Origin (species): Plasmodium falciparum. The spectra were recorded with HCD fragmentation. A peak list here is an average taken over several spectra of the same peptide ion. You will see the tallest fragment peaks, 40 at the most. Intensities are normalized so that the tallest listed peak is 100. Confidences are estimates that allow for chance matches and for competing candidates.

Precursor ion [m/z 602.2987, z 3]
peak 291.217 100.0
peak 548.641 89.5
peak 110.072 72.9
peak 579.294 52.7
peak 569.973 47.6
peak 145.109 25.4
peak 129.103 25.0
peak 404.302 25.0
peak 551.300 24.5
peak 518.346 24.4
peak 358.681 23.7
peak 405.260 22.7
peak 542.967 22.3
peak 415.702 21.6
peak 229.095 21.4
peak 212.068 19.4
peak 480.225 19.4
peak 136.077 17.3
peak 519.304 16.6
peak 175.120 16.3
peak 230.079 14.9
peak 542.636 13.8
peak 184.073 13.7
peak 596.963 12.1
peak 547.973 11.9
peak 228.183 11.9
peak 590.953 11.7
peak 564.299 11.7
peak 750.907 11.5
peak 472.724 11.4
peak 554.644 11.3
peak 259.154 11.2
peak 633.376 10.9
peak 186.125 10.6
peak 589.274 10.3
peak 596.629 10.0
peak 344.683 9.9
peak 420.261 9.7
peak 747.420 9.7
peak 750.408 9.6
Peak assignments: 291.217 y(1); 404.302 y(2); 518.346 y(3); 633.376 y(4); 747.420 y(5); 480.225 b(3); 579.294 b(4); 358.681 b(5)++; 415.702 b(6)++; 472.724 b(7)++; 551.300 a(4); 596.629 precursor-NH3+++; 229.095 internal NN; 230.079 internal ND; 110.072 imm H; 136.077 imm Y; 145.109 tag ion; 596.963 precursor-NH3+++ 13C
Sequences that fit:
* (itraq4)-YDGVHNNNNDNIK(itraq4) (99%)
PTMs: an iTRAQ 4-plex tag on the N-terminus and an iTRAQ 4-plex tag on K13 | Calculated monoisotopic mass: 1803.8744 Da | Residues the ladder does not order: Y1-G3